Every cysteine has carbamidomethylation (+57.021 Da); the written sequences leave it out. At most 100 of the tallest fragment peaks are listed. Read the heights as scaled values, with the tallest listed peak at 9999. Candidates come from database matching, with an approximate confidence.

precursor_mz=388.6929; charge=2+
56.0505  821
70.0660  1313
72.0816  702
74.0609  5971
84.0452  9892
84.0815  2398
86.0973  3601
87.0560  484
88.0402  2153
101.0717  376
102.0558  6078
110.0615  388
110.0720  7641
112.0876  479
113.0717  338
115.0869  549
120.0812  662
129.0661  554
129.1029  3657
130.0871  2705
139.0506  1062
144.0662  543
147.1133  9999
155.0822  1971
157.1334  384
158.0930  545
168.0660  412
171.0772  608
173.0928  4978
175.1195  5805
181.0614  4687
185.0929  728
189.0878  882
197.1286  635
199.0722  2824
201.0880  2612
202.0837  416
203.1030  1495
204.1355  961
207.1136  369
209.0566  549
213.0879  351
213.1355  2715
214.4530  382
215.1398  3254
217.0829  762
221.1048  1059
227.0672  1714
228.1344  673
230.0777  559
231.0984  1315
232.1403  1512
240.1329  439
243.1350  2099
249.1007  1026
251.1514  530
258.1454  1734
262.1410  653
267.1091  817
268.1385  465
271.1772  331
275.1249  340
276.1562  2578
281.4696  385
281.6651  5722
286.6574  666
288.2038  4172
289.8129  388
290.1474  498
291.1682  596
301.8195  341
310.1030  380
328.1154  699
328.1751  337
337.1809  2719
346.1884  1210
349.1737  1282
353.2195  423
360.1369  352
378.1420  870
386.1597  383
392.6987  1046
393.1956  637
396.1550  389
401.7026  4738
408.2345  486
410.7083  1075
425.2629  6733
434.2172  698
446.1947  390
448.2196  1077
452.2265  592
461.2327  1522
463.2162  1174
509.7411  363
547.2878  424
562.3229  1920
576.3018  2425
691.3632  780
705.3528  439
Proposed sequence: AELNSDK
Reliability: 99%
Formula: C31H53N9O14
Error: +0.1 ppm
Matched intensity: 33%
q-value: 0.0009
From protein: AP-1 complex subunit beta-1 (AP1B1, Q10567)
Residues: 20-26
Neutral mass: 775.371 Da
Labelled peaks:
| m/z | ion |
|---|---|
| 147.1133 | y1 |
| 262.1410 | y2 |
| 349.1737 | y3 |
| 463.2162 | y4 |
| 576.3018 | y5 |
| 201.0880 | b2 |
| 129.1029 | y1-H2O |
| 130.0871 | y1-NH3 |
| 446.1947 | y4-NH3 |
| 173.0928 | a2 |
| 84.0452 | immonium E-H2O |
| 84.0815 | immonium K-NH3 |
| 86.0973 | immonium L/I |
| 87.0560 | immonium N |
| 88.0402 | immonium D |
| 102.0558 | immonium E |

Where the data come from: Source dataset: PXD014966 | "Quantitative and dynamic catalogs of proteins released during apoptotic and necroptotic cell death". This one is from Homo sapiens. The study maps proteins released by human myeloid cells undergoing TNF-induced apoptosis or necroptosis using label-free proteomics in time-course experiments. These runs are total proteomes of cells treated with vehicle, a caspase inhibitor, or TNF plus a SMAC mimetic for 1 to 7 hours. Proteolytic enzyme: trypsin. Fragmentation used: HCD.